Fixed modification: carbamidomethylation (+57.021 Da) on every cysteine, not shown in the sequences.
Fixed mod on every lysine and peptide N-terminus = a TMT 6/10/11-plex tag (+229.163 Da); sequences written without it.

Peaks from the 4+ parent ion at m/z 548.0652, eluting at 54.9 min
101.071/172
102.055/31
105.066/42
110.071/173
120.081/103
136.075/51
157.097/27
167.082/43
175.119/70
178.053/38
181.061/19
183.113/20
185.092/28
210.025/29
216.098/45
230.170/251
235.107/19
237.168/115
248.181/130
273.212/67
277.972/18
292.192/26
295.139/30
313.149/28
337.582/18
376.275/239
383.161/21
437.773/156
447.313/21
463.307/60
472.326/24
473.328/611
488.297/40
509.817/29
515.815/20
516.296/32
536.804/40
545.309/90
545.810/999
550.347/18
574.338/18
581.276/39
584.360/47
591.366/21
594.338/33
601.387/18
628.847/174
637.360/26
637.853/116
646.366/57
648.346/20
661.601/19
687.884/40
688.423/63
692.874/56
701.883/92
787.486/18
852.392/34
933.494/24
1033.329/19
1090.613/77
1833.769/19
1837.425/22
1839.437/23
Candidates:
1. KATDTDPSQVSQPK	99%
Modified residues: only the fixed ones | Neutral mass: 2188.232 Da
Fragment ions: imm Q 101.071, int. PS-CO 157.097, int. PS-H2O 167.082, int. PS 185.092, int. SQ 216.098, tag ion 230.170, y2++ 237.168, int. PSQ-H2O 295.139, int. PSQ 313.149, y1 376.275, b4++ 437.773, y2 473.328, b5++ 488.297, b6-H2O++ 536.804, b6++ 545.810, y3-NH3 584.360, b7++ 594.338, y3 601.387, b8-H2O++ 628.847, b8++ 637.853, y4 688.423, b9-H2O++ 692.874, b9++ 701.883, y5 787.486, b6 1090.613

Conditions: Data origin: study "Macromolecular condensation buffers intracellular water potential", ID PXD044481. Organism of origin: Mus musculus. The sample: material: primary lung fibroblasts; tmt channels: control, hypoosmotic, hyperosmotic, low temperature, high temperature (duplicates) mixed in one run. The digestion used trypsin. Mass spectrometer: Q Exactive. Fragmentation method: HCD.